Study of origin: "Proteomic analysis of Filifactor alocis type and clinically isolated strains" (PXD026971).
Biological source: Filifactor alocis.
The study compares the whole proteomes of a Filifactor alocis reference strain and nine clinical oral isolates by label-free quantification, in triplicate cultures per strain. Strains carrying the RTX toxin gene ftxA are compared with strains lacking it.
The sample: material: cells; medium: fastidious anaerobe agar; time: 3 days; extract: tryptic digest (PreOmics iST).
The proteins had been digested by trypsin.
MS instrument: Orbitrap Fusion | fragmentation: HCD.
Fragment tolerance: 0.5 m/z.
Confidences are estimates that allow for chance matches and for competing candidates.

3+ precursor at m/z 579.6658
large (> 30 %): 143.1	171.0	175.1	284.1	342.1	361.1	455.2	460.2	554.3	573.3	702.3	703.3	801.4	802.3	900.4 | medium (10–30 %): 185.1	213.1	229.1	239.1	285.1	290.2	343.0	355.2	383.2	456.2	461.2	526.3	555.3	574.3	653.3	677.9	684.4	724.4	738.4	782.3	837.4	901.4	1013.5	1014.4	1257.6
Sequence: GLLVPDELVVELVADR [99%]
Monoisotopic mass: 1735.9720 Da
Error: +2.1 ppm
Matched intensity: 73%
Cleavages seen: 13 of 15
Source protein: Adenylate kinase (adk, D6GQ51)
Taxon: Filifactor alocis
Precursor neutral mass: 1735.976 Da
Order not shown by the fragments: G1-L2, D6-E7
Annotation: 143.1 [a2]; 171.0 [b2]; 175.1 [y1]; 284.1 [b3]; 290.2 [y2]; 355.2 [a4]; 361.1 [y3]; 383.2 [b4]; 460.2 [y4]; 461.2 [y4 13C]; 573.3 [y5]; 574.3 [y5 13C]; 677.9 [y12^2]; 684.4 [y6-18]; 702.3 [y6]; 703.3 [y6 13C]; 724.4 [b7 or b14^2]; 782.3 [b15^2]; 801.4 [y7]; 802.3 [y7 13C]; 837.4 [b8]; 900.4 [y8]; 901.4 [y8 13C]; 1013.5 [y9]; 1257.6 [y11]